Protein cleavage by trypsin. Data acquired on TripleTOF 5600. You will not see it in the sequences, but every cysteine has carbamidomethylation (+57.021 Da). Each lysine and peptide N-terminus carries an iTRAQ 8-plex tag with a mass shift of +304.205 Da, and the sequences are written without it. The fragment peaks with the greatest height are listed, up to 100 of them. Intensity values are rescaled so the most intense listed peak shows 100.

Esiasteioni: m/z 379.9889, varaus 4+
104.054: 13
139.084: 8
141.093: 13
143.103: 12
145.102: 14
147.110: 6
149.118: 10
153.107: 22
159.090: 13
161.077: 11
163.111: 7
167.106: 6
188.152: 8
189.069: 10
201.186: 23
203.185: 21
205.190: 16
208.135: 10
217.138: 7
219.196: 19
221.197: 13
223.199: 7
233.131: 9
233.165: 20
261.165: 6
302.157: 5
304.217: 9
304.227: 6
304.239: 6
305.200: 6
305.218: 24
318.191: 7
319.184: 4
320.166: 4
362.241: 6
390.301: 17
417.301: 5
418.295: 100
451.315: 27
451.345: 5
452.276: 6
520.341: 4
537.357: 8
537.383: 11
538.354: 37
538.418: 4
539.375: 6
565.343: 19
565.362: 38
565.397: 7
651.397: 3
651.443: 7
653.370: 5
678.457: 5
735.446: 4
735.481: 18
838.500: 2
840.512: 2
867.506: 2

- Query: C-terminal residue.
  Lysine (K).

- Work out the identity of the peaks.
    104.054 imm M
  261.165 y2-NH3²⁺
  302.157 int. IGM
  390.301 a1
  418.295 b1
  451.315 y1
  520.341 y2-H2O
  537.383 a2
  538.354 y2
  565.362 b2
  651.443 y3
  678.457 b3
  735.481 b4

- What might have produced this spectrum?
  LFIGMISK, 0.99

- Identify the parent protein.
  CUGBP Elav-like family member 1 (CELF1, A0ABI7Y5U6), residues 190 to 197.